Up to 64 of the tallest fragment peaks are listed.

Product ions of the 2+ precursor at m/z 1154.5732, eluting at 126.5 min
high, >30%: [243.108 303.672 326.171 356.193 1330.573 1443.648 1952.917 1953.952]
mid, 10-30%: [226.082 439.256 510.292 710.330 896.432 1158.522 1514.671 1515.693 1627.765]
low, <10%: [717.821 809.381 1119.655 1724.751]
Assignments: 710.330 -> y_6, 809.381 -> y_7 +V, 896.432 -> y_8 +S, 1158.522 -> y_10 +FD, 1330.573 -> y_12 +GD, 1443.648 -> y_13 +I, 1514.671 -> y_14 +A, 1627.765 -> y_15 +L, 1952.917 -> y_18 +PLD, 243.108 -> b_2 +NQ, 356.193 -> b_3 +L, 226.082 -> b_2-NH3, 326.171 -> int PLD, 510.292 -> int PLDLA
Peptide call: NQLPLDLAIGDFDSVSAEEFK
Assignment confidence: fairly high, 90%
Alternatives: none in contention
Mods: none
Theoretical neutral mass: 2307.1271 Da
Mass error: +2.1 ppm
Cleavages seen: 10 of 20
Organism: Streptococcus mutans
Measured neutral mass: 2307.132 Da
Order not shown by the fragments: N1-Q2, P4-D6, G10-D11, F12-D13, S16-K21

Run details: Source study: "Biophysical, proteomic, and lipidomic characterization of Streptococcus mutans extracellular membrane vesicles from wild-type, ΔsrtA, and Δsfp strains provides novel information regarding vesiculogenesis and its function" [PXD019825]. Sample organism: Streptococcus mutans serotype C. Digestion of the proteins employed trypsin. The experiment used Q Exactive HF as its mass spectrometer.